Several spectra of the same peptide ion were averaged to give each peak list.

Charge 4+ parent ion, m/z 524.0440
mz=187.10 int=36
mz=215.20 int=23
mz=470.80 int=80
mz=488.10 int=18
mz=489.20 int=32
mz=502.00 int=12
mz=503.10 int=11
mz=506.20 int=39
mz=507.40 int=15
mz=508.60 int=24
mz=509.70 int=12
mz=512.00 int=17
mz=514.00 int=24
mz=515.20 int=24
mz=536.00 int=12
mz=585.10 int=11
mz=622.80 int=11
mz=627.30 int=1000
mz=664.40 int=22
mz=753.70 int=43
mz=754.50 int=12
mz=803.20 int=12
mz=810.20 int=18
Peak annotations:
- y4, 489.20
- y17^3+, 627.30
- b2 +TL, 215.20
- b14^2+, 753.70
- a2, 187.10
ID: TLPVALHYLHGGFVVLDNK, 60%; other, 40%

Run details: Biological source: Schizosaccharomyces pombe. Spectra were acquired by CID fragmentation. Fragment masses are of low resolution, good to about 0.5 m/z.